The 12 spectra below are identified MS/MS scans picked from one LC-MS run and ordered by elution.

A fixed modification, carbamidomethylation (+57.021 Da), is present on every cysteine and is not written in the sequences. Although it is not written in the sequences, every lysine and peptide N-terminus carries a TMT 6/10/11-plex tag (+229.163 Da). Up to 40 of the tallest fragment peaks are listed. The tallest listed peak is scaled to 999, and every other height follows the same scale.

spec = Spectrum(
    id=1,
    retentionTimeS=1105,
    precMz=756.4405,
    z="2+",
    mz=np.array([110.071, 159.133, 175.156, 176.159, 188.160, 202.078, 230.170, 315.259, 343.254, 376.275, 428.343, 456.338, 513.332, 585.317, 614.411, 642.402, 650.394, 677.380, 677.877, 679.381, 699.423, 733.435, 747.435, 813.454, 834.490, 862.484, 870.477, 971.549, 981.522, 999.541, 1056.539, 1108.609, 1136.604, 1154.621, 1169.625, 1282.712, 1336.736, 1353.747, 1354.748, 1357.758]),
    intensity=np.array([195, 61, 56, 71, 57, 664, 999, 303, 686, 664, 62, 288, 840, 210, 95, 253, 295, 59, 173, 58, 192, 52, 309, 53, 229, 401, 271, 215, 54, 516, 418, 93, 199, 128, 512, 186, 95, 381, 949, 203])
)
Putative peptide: IIGEGYHHK
Confidence: very high, 99%
Other candidates: -
Intensity explained: 72%; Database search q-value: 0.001; Precursor neutral mass: 1510.866 Da
Fragment ions:
| m/z | ion |
|---|---|
| 110.071 | immonium H |
| 230.170 | tag ion |
| 315.259 | a1 |
| 343.254 | b1 |
| 376.275 | y1 |
| 428.343 | a2 |
| 456.338 | b2 |
| 513.332 | y2 |
| 585.317 | y8++ |
| 614.411 | a4 |
| 642.402 | b4 |
| 650.394 | y3 |
| 699.423 | b5 |
| 747.435 | parent-H2O++ |
| 813.454 | y4 |
| 834.490 | a6 |
| 862.484 | b6 |
| 870.477 | y5 |
| 971.549 | a7 |
| 999.541 | b7 |
| 1056.539 | y7 |
| 1108.609 | a8 |
| 1136.604 | b8 |
| 1169.625 | y8 |

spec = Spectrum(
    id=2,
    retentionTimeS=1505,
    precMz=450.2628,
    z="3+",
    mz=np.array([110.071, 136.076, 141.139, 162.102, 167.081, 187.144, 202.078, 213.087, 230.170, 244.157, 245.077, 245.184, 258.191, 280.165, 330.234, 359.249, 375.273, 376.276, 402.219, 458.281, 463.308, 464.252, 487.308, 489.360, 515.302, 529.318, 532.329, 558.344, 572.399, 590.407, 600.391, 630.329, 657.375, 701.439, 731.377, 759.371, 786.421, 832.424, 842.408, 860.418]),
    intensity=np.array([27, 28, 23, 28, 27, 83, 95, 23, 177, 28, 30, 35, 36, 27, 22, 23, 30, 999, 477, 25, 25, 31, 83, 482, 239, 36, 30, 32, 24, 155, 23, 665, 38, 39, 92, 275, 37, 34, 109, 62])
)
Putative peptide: GDIDETLK
Confidence: very high, 99%
Other candidates: -
Intensity explained: 84%; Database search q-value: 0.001; Precursor neutral mass: 1347.767 Da
Fragment ions:
| m/z | ion |
|---|---|
| 230.170 | tag ion |
| 245.077 | internal DE |
| 245.184 | y2++ |
| 359.249 | y1-NH3 |
| 376.276 | y1 |
| 402.219 | b2 |
| 487.308 | a3 |
| 489.360 | y2 |
| 515.302 | b3 |
| 572.399 | y3-H2O |
| 590.407 | y3 |
| 630.329 | b4 |
| 701.439 | y4-H2O |
| 731.377 | a5 |
| 759.371 | b5 |
| 832.424 | a6 |
| 842.408 | b6-H2O |
| 860.418 | b6 |

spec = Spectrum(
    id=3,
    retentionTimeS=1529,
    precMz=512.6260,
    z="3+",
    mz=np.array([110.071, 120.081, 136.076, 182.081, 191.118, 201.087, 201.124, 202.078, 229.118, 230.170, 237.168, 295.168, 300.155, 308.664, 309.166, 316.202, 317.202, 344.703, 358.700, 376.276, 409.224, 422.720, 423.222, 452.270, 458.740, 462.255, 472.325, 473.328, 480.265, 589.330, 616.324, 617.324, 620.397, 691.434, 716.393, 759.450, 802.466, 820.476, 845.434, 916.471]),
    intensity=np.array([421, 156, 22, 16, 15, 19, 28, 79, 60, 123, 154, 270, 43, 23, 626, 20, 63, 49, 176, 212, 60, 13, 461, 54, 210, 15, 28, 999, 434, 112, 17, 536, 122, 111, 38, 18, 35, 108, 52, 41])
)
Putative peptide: SYHVEAFPK
Confidence: very high, 99%
Other candidates: -
Intensity explained: 90%; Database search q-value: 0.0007; Precursor neutral mass: 1534.856 Da
Fragment ions:
| m/z | ion |
|---|---|
| 110.071 | immonium H |
| 120.081 | immonium F |
| 136.076 | immonium Y |
| 201.087 | internal EA |
| 201.124 | internal VE-CO |
| 229.118 | internal VE |
| 230.170 | tag ion |
| 237.168 | y2++ |
| 300.155 | internal VEA |
| 309.166 | b3++ |
| 317.202 | b1 |
| 358.700 | b4++ |
| 376.276 | y1 |
| 423.222 | b5++ |
| 452.270 | a2 |
| 458.740 | b6++ |
| 462.255 | b2-H2O |
| 473.328 | y2 |
| 480.265 | b2 |
| 589.330 | a3 |
| 617.324 | b3 |
| 620.397 | y3 |
| 691.434 | y4 |
| 716.393 | b4 |
| 802.466 | y5-H2O |
| 820.476 | y5 |
| 845.434 | b5 |
| 916.471 | b6 |

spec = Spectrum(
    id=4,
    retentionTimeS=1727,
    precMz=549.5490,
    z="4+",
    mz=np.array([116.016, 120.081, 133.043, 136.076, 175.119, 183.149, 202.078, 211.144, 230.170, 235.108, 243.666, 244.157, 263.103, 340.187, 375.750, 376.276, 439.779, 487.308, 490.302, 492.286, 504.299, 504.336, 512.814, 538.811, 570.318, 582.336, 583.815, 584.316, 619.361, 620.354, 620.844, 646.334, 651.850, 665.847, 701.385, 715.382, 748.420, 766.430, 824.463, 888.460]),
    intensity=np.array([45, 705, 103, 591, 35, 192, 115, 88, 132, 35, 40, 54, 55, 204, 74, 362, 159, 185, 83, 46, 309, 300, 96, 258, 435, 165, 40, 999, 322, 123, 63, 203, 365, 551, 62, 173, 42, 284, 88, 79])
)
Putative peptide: KYQECYVFDQK
Confidence: very high, 99%
Other candidates: -
Intensity explained: 66%; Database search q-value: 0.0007; Precursor neutral mass: 2194.167 Da
Fragment ions:
| m/z | ion |
|---|---|
| 120.081 | immonium F |
| 133.043 | immonium C(cam) |
| 136.076 | immonium Y |
| 230.170 | tag ion |
| 235.108 | internal FD-CO |
| 244.157 | y2-NH3++ |
| 263.103 | internal FD |
| 375.750 | b2++ |
| 376.276 | y1 |
| 439.779 | b3++ |
| 487.308 | y2-NH3 |
| 504.299 | b4++ |
| 504.336 | y2 |
| 584.316 | b5++ |
| 619.361 | y3 |
| 665.847 | b6++ |
| 715.382 | b7++ |
| 748.420 | y4-H2O |
| 766.430 | y4 |

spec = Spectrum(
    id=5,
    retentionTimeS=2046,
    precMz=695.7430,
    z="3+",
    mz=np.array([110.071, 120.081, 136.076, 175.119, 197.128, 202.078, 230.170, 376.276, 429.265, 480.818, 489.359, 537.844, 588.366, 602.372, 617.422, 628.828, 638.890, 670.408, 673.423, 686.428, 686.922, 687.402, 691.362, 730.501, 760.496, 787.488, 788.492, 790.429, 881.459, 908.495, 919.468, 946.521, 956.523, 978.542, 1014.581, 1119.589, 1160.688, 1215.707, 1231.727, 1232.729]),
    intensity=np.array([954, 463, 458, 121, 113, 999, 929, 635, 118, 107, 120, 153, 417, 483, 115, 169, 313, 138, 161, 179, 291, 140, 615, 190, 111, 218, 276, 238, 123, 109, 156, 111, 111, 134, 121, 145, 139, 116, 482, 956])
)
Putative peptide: AILDEQGYHVIIQK
Confidence: high, 90%
Other candidates: -
Intensity explained: 31%; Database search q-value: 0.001; Precursor neutral mass: 2084.207 Da
Fragment ions:
| m/z | ion |
|---|---|
| 110.071 | immonium H |
| 136.076 | immonium Y |
| 230.170 | tag ion |
| 376.276 | y1 |
| 617.422 | y3 |
| 628.828 | b9++ |
| 730.501 | y4 |
| 956.523 | b7 |
| 1119.589 | b8 |

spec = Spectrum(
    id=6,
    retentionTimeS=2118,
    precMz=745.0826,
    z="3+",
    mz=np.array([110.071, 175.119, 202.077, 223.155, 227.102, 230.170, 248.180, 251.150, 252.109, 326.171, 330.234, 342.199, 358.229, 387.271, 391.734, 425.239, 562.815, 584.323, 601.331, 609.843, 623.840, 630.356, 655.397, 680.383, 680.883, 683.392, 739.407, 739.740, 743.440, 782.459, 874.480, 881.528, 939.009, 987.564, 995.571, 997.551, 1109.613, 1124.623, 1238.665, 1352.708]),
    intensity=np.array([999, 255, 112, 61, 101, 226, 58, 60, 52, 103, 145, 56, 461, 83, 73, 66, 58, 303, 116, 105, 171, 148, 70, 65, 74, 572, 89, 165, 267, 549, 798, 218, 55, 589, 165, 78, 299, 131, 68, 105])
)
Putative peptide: QPEVVVNNHLMINEVLR
Confidence: very high, 99%
Other candidates: -
Intensity explained: 93%; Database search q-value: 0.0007; Precursor neutral mass: 2232.226 Da
Fragment ions:
| m/z | ion |
|---|---|
| 110.071 | immonium H |
| 175.119 | y1 |
| 223.155 | internal HL-CO |
| 227.102 | internal PE |
| 230.170 | tag ion |
| 251.150 | internal HL |
| 252.109 | internal NH |
| 326.171 | internal PEV |
| 330.234 | a1 |
| 342.199 | internal EVL |
| 358.229 | b1 |
| 387.271 | y3 |
| 425.239 | internal PEVV |
| 562.815 | y9++ |
| 584.323 | b3 |
| 623.840 | b9++ |
| 630.356 | y5 |
| 655.397 | a4 |
| 680.383 | b10++ |
| 680.883 | b10++ M+1 |
| 683.392 | b4 |
| 739.407 | parent-NH3+++ |
| 739.740 | parent-NH3+++ M+1 |
| 743.440 | y6 |
| 782.459 | b5 |
| 874.480 | y7 |
| 881.528 | b6 |
| 987.564 | y8 |
| 995.571 | b7 |
| 1109.613 | b8 |
| 1124.623 | y9 |
| 1238.665 | y10 |
| 1352.708 | y11 |

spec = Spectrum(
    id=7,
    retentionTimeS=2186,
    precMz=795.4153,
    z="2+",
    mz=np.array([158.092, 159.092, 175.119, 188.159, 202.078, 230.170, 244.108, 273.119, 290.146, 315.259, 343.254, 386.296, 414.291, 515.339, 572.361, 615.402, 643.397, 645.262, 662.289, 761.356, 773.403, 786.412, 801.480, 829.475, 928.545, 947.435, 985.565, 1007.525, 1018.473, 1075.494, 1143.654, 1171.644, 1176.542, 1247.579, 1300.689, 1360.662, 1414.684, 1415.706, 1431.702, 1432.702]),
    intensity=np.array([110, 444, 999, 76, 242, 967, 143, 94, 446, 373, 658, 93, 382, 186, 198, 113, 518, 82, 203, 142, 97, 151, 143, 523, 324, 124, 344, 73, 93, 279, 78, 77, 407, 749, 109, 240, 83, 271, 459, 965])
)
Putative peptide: LATGAWVGWEDR
Confidence: very high, 99%
Other candidates: -
Intensity explained: 81%; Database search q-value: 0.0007; Precursor neutral mass: 1588.816 Da
Fragment ions:
| m/z | ion |
|---|---|
| 158.092 | y1-NH3 |
| 159.092 | immonium W |
| 175.119 | y1 |
| 230.170 | tag ion |
| 244.108 | internal GW |
| 273.119 | y2-NH3 |
| 290.146 | y2 |
| 315.259 | a1 |
| 343.254 | b1 |
| 386.296 | a2 |
| 414.291 | b2 |
| 515.339 | b3 |
| 572.361 | b4 |
| 615.402 | a5 |
| 643.397 | b5 |
| 645.262 | y5-NH3 |
| 662.289 | y5 |
| 761.356 | y6 |
| 786.412 | parent-H2O++ |
| 801.480 | a6 |
| 829.475 | b6 |
| 928.545 | b7 |
| 947.435 | y7 |
| 985.565 | b8 |
| 1018.473 | y8 |
| 1075.494 | y9 |
| 1143.654 | a9 |
| 1171.644 | b9 |
| 1176.542 | y10 |
| 1247.579 | y11 |
| 1300.689 | b10 |
| 1415.706 | b11 |

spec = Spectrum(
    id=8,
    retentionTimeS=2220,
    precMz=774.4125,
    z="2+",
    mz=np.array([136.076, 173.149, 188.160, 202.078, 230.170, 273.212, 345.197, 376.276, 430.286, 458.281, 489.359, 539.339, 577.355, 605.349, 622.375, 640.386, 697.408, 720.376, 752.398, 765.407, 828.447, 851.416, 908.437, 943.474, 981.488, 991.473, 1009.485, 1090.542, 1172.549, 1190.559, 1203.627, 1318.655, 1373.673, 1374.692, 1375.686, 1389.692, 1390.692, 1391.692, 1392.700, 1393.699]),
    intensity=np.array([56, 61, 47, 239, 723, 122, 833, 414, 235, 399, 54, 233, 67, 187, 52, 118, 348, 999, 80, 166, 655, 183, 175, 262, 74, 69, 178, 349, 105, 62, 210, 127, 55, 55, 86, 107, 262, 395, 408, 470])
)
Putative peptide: DIFDMGTYK
Confidence: very high, 99%
Other candidates: -
Intensity explained: 73%; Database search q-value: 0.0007; Precursor neutral mass: 1546.810 Da
Fragment ions:
| m/z | ion |
|---|---|
| 136.076 | immonium Y |
| 230.170 | tag ion |
| 345.197 | b1 |
| 376.276 | y1 |
| 430.286 | a2 |
| 458.281 | b2 |
| 539.339 | y2 |
| 577.355 | a3 |
| 605.349 | b3 |
| 622.375 | y3-H2O |
| 640.386 | y3 |
| 697.408 | y4 |
| 720.376 | b4 |
| 765.407 | parent-H2O++ |
| 828.447 | y5 |
| 851.416 | b5 |
| 908.437 | b6 |
| 943.474 | y6 |
| 981.488 | a7 |
| 991.473 | b7-H2O |
| 1009.485 | b7 |
| 1090.542 | y7 |
| 1172.549 | b8 |
| 1203.627 | y8 |

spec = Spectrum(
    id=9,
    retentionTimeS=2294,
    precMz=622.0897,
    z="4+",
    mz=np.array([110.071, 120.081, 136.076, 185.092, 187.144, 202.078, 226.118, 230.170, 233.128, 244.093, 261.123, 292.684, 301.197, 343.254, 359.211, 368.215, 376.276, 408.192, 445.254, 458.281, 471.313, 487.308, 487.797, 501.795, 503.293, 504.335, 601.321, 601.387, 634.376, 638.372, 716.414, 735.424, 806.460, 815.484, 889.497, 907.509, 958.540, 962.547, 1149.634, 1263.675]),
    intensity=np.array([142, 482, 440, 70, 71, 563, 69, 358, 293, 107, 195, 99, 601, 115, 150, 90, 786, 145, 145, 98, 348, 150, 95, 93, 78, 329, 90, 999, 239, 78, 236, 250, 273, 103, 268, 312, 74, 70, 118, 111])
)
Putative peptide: IQYTATIENPYFVDPQK
Confidence: very high, 99%
Other candidates: -
Intensity explained: 80%; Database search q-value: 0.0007; Precursor neutral mass: 2484.330 Da
Fragment ions:
| m/z | ion |
|---|---|
| 120.081 | immonium F |
| 136.076 | immonium Y |
| 226.118 | internal PQ |
| 230.170 | tag ion |
| 233.128 | internal PY-CO |
| 244.093 | internal EN |
| 261.123 | internal PY |
| 292.684 | y3-NH3++ |
| 301.197 | y3++ |
| 343.254 | b1 |
| 376.276 | y1 |
| 408.192 | internal PYF |
| 471.313 | b2 |
| 487.308 | y2-NH3 |
| 504.335 | y2 |
| 601.387 | y3 |
| 634.376 | b3 |
| 716.414 | y4 |
| 735.424 | b4 |
| 806.460 | b5 |
| 815.484 | y5 |
| 889.497 | b6-H2O |
| 907.509 | b6 |
| 962.547 | y6 |
| 1149.634 | b8 |
| 1263.675 | b9 |

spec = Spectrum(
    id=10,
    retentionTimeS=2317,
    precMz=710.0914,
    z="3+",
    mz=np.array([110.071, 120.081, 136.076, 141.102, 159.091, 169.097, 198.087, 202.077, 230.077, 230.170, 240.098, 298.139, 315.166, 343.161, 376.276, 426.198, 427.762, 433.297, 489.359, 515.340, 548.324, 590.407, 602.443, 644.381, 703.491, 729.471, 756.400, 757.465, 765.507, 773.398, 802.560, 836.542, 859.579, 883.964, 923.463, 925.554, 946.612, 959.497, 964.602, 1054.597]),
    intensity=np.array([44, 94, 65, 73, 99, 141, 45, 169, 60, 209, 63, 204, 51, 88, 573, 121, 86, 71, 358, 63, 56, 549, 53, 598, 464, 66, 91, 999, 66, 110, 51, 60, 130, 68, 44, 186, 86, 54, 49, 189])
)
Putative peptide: ATLELPAEQSGVITLK
Confidence: very high, 99%
Other candidates: -
Intensity explained: 76%; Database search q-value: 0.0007; Precursor neutral mass: 2127.252 Da
Fragment ions:
| m/z | ion |
|---|---|
| 141.102 | internal PA-CO |
| 169.097 | internal PA |
| 230.170 | tag ion |
| 298.139 | internal PAE |
| 376.276 | y1 |
| 426.198 | internal PAEQ |
| 489.359 | y2 |
| 515.340 | b3 |
| 590.407 | y3 |
| 644.381 | b4 |
| 703.491 | y4 |
| 729.471 | a5 |
| 757.465 | b5 |
| 802.560 | y5 |
| 859.579 | y6 |
| 925.554 | b7 |
| 946.612 | y7 |
| 1054.597 | b8 |

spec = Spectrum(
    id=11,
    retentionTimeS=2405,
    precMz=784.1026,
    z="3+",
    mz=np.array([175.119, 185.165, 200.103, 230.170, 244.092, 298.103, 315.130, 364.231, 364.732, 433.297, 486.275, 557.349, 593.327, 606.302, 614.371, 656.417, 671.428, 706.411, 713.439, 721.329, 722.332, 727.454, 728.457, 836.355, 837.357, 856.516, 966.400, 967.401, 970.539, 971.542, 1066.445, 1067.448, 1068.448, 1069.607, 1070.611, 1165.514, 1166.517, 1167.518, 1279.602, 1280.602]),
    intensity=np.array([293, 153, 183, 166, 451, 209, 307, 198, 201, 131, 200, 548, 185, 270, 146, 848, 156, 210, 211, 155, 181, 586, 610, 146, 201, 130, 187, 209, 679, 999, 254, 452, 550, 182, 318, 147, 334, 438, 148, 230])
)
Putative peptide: EIAAVAQNGGYDLILCGK
Confidence: high, 90%
Other candidates: -
Intensity explained: 9%; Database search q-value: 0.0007; Precursor neutral mass: 2349.286 Da
Fragment ions:
| m/z | ion |
|---|---|
| 230.170 | tag ion |
| 433.297 | y2 |
| 593.327 | y3 |
| 614.371 | b4 |
| 706.411 | y4 |
| 713.439 | b5 |
Probable co-eluting peptide: LVDVAQDVIVTEDDCGTLR (3+, m/z 783.07): y1 175.119, b3 557.349, y5 606.302, b4 656.417, y6 721.329, b5 727.454, y7 836.355, b7 970.539, y9 1066.445, b8 1069.607, y10 1165.514

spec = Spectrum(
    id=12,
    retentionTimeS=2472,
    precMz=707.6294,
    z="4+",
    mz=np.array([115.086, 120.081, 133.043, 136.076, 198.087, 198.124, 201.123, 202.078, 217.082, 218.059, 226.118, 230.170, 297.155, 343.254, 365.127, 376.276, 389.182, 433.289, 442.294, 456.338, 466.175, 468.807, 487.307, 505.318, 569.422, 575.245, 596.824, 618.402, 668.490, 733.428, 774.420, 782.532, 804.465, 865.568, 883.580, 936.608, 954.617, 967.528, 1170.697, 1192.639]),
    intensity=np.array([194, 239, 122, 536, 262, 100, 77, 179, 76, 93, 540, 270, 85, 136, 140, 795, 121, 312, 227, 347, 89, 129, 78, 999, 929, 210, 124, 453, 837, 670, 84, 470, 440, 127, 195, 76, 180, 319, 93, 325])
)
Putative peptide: ILIVNTASECGFTPQYADLEK
Confidence: very high, 99%
Other candidates: -
Intensity explained: 87%; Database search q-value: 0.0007; Precursor neutral mass: 2826.488 Da
Fragment ions:
| m/z | ion |
|---|---|
| 120.081 | immonium F |
| 133.043 | immonium C(cam) |
| 136.076 | immonium Y |
| 198.124 | internal PQ-CO |
| 217.082 | internal SE |
| 218.059 | internal CG |
| 226.118 | internal PQ |
| 230.170 | tag ion |
| 343.254 | b1 |
| 365.127 | internal CGF |
| 376.276 | y1 |
| 389.182 | internal PQY |
| 456.338 | b2 |
| 466.175 | internal CGFT |
| 487.307 | y2-H2O |
| 505.318 | y2 |
| 569.422 | b3 |
| 575.245 | internal PQYAD |
| 596.824 | y8++ |
| 618.402 | y3 |
| 668.490 | b4 |
| 733.428 | y4 |
| 782.532 | b5 |
| 804.465 | y5 |
| 865.568 | b6-H2O |
| 883.580 | b6 |
| 936.608 | b7-H2O |
| 954.617 | b7 |
| 967.528 | y6 |
| 1170.697 | b9 |
| 1192.639 | y8 |

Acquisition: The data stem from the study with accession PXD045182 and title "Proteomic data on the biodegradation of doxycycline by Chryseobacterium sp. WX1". Sample species: Chryseobacterium sp. P567. Sample conditions: strain: WX1; material: cells; time: 24 h; medium: doxycycline degradation medium. The peptides come from proteins digested with trypsin. Data were collected with HCD fragmentation on Orbitrap Exploris 480.